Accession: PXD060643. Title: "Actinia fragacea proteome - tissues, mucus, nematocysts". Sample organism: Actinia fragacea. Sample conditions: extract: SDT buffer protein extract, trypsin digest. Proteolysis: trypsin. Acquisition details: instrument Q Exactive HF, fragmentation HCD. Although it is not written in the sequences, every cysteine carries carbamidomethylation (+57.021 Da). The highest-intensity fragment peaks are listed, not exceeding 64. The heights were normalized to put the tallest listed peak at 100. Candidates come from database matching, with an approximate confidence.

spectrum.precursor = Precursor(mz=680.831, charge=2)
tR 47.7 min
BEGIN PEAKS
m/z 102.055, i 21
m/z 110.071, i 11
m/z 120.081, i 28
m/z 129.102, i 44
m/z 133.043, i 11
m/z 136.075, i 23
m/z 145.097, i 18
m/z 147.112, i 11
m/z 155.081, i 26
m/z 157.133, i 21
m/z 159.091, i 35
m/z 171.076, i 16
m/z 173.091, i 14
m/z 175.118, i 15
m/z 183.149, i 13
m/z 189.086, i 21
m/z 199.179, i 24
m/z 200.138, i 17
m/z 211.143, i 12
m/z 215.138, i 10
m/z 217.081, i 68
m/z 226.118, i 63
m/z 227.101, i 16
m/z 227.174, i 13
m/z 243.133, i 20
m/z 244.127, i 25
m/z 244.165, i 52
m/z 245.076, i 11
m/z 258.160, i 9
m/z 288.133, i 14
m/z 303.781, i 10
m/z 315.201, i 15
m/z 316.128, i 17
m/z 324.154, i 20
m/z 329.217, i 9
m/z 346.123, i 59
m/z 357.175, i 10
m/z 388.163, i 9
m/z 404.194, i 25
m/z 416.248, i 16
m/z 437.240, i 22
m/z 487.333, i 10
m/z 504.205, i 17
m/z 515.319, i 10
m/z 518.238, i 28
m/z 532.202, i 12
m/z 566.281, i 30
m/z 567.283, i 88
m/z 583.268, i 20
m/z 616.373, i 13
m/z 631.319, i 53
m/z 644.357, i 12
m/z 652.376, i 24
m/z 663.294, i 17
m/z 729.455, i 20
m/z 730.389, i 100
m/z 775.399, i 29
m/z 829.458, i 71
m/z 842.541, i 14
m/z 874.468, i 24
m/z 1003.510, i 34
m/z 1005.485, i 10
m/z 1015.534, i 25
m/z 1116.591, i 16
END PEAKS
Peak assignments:
730.389 → y6
829.458 → y7
217.081 → b2
346.123 → b3
631.319 → y5
244.165 → y2
129.102 → y1-H2O
159.091 → imm. W
518.238 → y4
404.194 → y3
1015.534 → y8
102.055 → imm. E
189.086 → a2
504.205 → a4
532.202 → b4
147.112 → y1
133.043 → imm. C(cam)
388.163 → int LNC
Ranked matches:
- TDEWVVLNCPK [confident]
Modified residues: only the fixed ones | Calculated mass: 1359.6493 Da | Matched intensity: 42% | Backbone bonds with an ion: 9 of 10 | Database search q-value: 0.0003 | Source protein: Uncharacterized protein LOC116293538 isoform X1 (LOC116293538, A0A6P8HKE0) | Order not shown by the fragments: T1-D2